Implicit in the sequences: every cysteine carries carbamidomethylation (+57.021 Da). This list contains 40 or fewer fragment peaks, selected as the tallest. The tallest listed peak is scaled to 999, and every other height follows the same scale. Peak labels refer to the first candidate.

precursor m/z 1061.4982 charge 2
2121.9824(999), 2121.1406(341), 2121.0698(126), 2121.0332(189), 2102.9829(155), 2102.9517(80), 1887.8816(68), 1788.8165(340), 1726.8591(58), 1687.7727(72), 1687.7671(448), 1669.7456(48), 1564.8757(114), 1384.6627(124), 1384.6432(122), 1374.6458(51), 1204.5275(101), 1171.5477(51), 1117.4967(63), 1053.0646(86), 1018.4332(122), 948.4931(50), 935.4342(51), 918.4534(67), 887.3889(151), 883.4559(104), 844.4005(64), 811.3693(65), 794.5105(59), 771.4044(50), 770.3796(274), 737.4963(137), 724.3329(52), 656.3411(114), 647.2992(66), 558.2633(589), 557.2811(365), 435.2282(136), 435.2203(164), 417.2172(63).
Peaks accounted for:
417.2172  b4-H2O
435.2203  b4
647.2992  b6
724.3329  y5
844.4005  y14++
887.3889  y6
918.4534  b9
935.4342  y16-H2O++
1018.4332  y7
1117.4967  y8
1204.5275  y9
1374.6458  y11
1669.7456  y14-H2O
1687.7671  y14
1788.8165  y15
1887.8816  y16
2121.9824  p
Potential peptides: {"FSVTPDTGISVMYFDEWK": "near certain"}
Theoretical neutral mass: 2120.9765 Da | Mass error: +2.5 ppm | Backbone bonds with an ion: 10 of 17 | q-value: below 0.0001 | Protein: T9SS C-terminal target domain-containing protein (D1632_16740, A0A3M7L8S5) | Observed mass: 2120.982 Da
Probably mixed in: IIILGNLGGSNWINVPNNGR (2+, m/z 1061.08): y5 557.2811, b7 737.4963, b8 794.5105, y13 1384.6627, b15 1564.8757

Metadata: Organism of origin: Chryseobacterium nematophagum. The sample: material: culture supernatant (secreted proteins); genotype: wild type; time: overnight culture; extract: TCA precipitation. Enzyme used for proteolysis: trypsin. MS/MS acquired on timsTOF HT.